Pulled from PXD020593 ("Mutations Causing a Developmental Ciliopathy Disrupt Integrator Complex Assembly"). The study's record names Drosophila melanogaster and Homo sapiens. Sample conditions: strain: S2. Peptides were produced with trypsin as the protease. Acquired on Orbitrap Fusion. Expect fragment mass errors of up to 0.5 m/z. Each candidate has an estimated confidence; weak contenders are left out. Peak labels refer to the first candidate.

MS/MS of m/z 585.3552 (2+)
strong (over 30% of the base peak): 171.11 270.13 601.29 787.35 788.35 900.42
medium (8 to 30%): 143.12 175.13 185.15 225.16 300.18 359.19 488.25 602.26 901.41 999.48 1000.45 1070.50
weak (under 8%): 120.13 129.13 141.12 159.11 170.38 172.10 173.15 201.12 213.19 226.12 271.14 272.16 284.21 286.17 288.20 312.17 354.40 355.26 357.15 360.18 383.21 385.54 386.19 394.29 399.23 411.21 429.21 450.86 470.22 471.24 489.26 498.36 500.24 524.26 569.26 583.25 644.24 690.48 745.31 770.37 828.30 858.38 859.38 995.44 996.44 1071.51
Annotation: y1 (175.13), y2 (288.20), y3 (359.19), y4 (488.25), y5 (601.29), y6 (787.35), y6^2 (394.29), y7 (900.42), y7^2 (450.86), y8 (999.48), y8^2 (500.24), y9 (1070.50), b2 (171.11), b3 (270.13), b4 (383.21), b5 (569.26), b9 (995.44), y4-H2O (470.22), y5-H2O (583.25), y6-NH3 (770.37), a2 (143.12), a4 (355.26), imm W (159.11), y3 M+1 (360.18), y4 M+1 (489.26), y5 M+1 (602.26), y6 M+1 (788.35), y7 M+1 (901.41), b9 M+1 (996.44), y8 M+1 (1000.45), y9 M+1 (1071.51)
Best match: VAVLWLEAIR (prob. 0.99)
Modified residues: none; Mass error: -0.8 ppm; Bonds covered: 9 of 9; Neutral mass: 1168.696 Da; Order not fixed by the main ion series: none